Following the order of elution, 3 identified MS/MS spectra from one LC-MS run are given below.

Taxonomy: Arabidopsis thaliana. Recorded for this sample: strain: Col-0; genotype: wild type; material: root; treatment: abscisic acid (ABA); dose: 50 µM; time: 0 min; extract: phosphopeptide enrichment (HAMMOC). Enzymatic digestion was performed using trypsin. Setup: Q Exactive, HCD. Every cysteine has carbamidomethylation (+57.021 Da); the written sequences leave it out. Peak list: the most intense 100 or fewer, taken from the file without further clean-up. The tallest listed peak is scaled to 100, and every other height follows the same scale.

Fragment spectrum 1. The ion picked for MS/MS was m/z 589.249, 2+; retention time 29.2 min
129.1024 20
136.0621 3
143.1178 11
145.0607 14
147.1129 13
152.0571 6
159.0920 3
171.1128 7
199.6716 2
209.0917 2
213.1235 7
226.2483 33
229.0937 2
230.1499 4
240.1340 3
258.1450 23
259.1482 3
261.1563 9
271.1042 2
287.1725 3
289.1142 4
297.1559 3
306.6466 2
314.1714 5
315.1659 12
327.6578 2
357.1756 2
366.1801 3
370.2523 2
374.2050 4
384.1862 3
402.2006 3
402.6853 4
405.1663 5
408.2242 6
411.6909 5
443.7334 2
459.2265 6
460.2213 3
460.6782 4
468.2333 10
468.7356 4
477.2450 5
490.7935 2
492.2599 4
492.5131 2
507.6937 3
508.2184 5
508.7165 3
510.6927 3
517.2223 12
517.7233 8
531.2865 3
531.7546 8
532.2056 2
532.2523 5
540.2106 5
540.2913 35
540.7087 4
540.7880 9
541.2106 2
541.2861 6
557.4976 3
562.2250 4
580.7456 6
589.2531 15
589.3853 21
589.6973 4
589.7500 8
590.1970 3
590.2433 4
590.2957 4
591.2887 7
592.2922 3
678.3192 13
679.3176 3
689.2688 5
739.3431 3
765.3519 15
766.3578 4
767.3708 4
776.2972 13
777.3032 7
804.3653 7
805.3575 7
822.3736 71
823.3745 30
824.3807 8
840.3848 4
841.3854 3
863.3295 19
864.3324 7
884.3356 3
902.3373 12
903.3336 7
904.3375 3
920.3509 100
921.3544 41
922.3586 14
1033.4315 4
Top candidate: SGIGSSNS[Phospho]FNK
Assignment confidence: almost certain, 99%
Peak identities:
- 129.10: y_1-H2O
- 143.12: internal-GI-CO
- 145.06: b_2
- 147.11: y_1
- 171.11: internal-GI
- 230.15: a_3
- 240.13: b_3-H2O
- 258.15: b_3
- 259.15: b_3 M+1
- 261.16: y_2
- 271.10: internal-SSN-H2O
- 287.17: a_4
- 289.11: internal-SSN
- 297.16: b_4-H2O
- 315.17: b_4
- 374.21: a_5
- 384.19: b_5-H2O
- 402.20: b_5
- 408.22: y_3
- 411.69: y_8-H3PO4++
- 460.68: y_8++
- 468.23: y_9-H3PO4++
- 468.74: y_9-H3PO4++ M+1
- 477.25: y_4-H3PO4
- 508.22: y_9-H2O++
- 508.72: y_9-H2O++ M+1
- 517.22: y_9++
- 517.72: y_9++ M+1
- 591.29: y_5-H3PO4
- 592.29: y_5-H3PO4 M+1
- 678.32: y_6-H3PO4
- 679.32: y_6-H3PO4 M+1
- 689.27: y_5
- 765.35: y_7-H3PO4
- 766.36: y_7-H3PO4 M+1
- 776.30: y_6
- 777.30: y_6 M+1
- 822.37: y_8-H3PO4
- 823.37: y_8-H3PO4 M+1
- 824.38: y_8-H3PO4 M+2
- 863.33: y_7
- 864.33: y_7 M+1
- 902.34: y_8-H2O
- 903.33: y_8-H2O M+1
- 904.34: y_8-H2O M+2
- 920.35: y_8
- 921.35: y_8 M+1
- 922.36: y_8 M+2
- 1033.43: y_9

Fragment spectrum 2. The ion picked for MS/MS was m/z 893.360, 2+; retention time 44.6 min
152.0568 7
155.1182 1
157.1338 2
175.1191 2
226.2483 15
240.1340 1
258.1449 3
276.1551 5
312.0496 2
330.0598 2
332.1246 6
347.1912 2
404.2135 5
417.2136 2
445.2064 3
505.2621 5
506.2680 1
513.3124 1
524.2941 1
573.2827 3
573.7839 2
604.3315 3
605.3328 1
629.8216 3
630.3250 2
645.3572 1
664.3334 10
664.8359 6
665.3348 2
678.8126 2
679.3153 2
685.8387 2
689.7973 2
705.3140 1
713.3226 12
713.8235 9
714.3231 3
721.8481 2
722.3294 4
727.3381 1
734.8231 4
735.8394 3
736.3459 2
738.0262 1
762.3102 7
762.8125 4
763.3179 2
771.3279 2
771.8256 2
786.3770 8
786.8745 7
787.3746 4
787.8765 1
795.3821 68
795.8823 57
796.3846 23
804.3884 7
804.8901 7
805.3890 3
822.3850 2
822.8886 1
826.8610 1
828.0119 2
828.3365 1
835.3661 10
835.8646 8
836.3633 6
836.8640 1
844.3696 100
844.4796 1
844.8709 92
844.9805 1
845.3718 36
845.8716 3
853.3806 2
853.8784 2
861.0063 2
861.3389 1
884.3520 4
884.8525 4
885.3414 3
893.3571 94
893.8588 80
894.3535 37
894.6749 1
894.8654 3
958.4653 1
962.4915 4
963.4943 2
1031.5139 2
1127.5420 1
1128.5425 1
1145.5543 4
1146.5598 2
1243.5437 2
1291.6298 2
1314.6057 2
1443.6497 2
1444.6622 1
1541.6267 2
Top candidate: FDS[Phospho]INS[Phospho]SRDVTGAEK
Assignment confidence: almost certain, 98%
Peak identities:
- 258.14: y_2-H2O
- 276.16: y_2
- 332.12: b_3-H3PO4
- 347.19: y_3
- 404.21: y_4
- 445.21: b_4-H3PO4
- 505.26: y_5
- 506.27: y_5 M+1
- 573.28: y_11-H3PO4++
- 573.78: y_11-H3PO4++ M+1
- 604.33: y_6
- 605.33: y_6 M+1
- 629.82: y_12-H3PO4++
- 630.33: y_12-H3PO4++ M+1
- 678.81: y_12++
- 679.32: y_12++ M+1
- 713.32: y_13-H3PO4++
- 713.82: y_13-H3PO4++ M+1
- 714.32: y_13-H3PO4++ M+2
- 762.31: y_13++
- 762.81: y_13++ M+1
- 763.32: y_13++ M+2
- 771.33: b_14-H3PO4++
- 771.83: b_14-H3PO4++ M+1
- 844.37: prec-H3PO4++
- 844.87: prec-H3PO4++ M+1
- 845.37: prec-H3PO4++ M+2
- 845.87: prec-H3PO4++ M+3
- 884.35: prec-H2O++
- 884.85: prec-H2O++ M+1
- 893.36: prec++
- 893.86: prec++ M+1
- 894.35: prec++ M+2
- 962.49: y_9
- 963.49: y_9 M+1
- 1031.51: y_10-H3PO4
- 1145.55: y_11-H3PO4
- 1146.56: y_11-H3PO4 M+1
- 1243.54: y_11
- 1541.63: b_14-H3PO4

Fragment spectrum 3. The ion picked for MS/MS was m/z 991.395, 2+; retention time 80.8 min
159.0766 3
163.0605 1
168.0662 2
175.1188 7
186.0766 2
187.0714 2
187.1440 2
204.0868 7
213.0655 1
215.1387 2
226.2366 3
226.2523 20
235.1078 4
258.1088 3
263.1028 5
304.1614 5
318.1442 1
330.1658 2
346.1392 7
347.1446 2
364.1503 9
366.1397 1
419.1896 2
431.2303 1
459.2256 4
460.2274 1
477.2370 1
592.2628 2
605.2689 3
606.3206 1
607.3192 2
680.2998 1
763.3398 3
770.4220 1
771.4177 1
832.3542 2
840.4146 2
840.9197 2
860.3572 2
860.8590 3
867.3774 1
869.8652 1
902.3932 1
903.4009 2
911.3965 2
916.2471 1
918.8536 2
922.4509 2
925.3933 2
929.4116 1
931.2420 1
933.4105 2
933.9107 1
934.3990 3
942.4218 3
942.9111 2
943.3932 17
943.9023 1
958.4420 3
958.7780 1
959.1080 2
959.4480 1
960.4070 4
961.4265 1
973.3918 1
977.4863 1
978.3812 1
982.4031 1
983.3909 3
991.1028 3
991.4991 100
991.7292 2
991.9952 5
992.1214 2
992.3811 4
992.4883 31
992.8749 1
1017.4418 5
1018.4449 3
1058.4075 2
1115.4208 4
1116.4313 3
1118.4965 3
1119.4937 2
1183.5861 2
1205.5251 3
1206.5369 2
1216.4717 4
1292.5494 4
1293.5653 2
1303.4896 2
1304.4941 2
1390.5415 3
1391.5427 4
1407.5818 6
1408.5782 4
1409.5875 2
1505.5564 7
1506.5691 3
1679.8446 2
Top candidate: DFTIDSSTGGAS[Phospho]GTWDER
Assignment confidence: almost certain, 98%
Peak identities:
- 159.08: internal-TG
- 175.12: y_1
- 187.14: internal-TI-CO
- 215.14: internal-TI
- 235.11: a_2
- 263.10: b_2
- 304.16: y_2
- 330.17: internal-TID
- 346.14: b_3-H2O
- 347.14: b_3-H2O M+1
- 364.15: b_3
- 419.19: y_3
- 459.23: b_4-H2O
- 460.23: b_4-H2O M+1
- 477.24: b_4
- 592.26: b_5
- 605.27: y_4
- 763.34: y_6
- 832.35: y_7-H3PO4
- 860.36: y_16++
- 860.86: y_16++ M+1
- 867.38: b_8
- 903.40: y_8-H3PO4
- 942.42: prec-H3PO4++
- 960.41: y_9-H3PO4
- 982.40: prec-H2O++
- 1017.44: y_10-H3PO4
- 1018.44: y_10-H3PO4 M+1
- 1058.41: y_9
- 1115.42: y_10
- 1116.43: y_10 M+1
- 1118.50: y_11-H3PO4
- 1119.49: y_11-H3PO4 M+1
- 1205.53: y_12-H3PO4
- 1206.54: y_12-H3PO4 M+1
- 1216.47: y_11
- 1292.55: y_13-H3PO4
- 1303.49: y_12
- 1304.49: y_12 M+1
- 1390.54: y_13
- 1391.54: y_13 M+1
- 1407.58: y_14-H3PO4
- 1408.58: y_14-H3PO4 M+1
- 1409.59: y_14-H3PO4 M+2
- 1505.56: y_14
- 1506.57: y_14 M+1